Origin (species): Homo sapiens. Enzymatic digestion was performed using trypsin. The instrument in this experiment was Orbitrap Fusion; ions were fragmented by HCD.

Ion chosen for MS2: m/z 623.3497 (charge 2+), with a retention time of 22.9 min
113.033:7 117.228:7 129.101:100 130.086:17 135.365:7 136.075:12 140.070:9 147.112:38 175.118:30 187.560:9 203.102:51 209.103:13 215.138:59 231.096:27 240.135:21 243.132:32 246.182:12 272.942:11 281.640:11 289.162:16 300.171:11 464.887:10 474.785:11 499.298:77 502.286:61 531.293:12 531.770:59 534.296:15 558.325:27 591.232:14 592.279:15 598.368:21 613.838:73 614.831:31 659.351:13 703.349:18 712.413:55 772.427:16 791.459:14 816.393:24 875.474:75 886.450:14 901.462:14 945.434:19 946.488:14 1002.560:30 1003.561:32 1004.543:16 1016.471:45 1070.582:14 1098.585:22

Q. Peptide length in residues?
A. Residue count: 10.

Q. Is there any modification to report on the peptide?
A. The answer is no.

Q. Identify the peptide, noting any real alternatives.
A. IEKYNVPLNR - confident

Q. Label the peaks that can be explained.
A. y4 at 499.30; y7 at 875.47; y8(2+) at 502.29; a2 at 215.14; y6 at 712.41; b2 at 243.13; y8 at 1003.56; p-17(2+) at 614.83; y1 at 175.12; y5 at 598.37; y2 at 289.16; b4 at 534.30; Y immonium at 136.08

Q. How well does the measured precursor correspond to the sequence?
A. Theoretical m/z = 623.3511, thus error = -2.3 ppm.

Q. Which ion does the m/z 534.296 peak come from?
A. Ion: b4. m/z: 534.296. Corresponds to the first 4 residues (IEKY), charge 1+.